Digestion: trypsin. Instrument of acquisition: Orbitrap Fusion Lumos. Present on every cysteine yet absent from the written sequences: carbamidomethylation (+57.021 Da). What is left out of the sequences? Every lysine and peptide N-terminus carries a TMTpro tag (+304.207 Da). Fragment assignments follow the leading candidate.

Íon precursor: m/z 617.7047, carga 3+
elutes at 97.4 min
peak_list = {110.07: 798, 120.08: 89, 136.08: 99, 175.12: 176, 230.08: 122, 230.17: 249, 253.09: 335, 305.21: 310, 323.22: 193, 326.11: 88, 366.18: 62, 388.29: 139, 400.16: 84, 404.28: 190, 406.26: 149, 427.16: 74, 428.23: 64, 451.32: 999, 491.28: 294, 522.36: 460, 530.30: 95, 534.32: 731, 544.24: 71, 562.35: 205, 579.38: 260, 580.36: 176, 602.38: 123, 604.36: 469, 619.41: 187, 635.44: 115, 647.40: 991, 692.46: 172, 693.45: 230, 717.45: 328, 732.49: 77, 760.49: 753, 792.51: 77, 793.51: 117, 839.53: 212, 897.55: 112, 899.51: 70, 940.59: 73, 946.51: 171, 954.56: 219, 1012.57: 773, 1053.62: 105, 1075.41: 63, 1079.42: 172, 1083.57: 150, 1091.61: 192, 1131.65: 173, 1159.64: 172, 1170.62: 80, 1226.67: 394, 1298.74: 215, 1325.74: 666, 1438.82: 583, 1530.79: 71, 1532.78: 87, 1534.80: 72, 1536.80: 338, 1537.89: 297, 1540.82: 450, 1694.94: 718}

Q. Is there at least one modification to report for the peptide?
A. Modifications to report: none.

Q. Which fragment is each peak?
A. 451.32 = y1 +K, 579.38 = y2 +Q, 692.46 = y3 +L, 839.53 = y4 +F, 954.56 = y5 +D, 1091.61 = y6 +H, 406.26 = b1 +T, 534.32 = b2 +Q, 647.40 = b3 +I, 760.49 = b4 +I, 897.55 = b5 +H, 1012.57 = b6 +D, 1159.64 = b7 +F, 562.35 = y2-NH3, 619.41 = a3, 732.49 = a4, 1131.65 = a7, 253.09 = internal HD, 366.18 = internal IHD, 400.16 = internal HDF, 110.07 = immonium H, 120.08 = immonium F, 305.21 = cleaved tag

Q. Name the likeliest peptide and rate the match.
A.
1. TQIIHDFLQK [99%]

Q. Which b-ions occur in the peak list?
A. b1, b2, b3, b4, b5, b6 and b7.

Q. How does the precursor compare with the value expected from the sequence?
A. Error in ppm: +0.6 (calculated m/z 617.7043).

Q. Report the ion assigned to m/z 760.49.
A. The m/z 760.49 peak is b4, meaning the first 4 residues (TQII), charge 1+.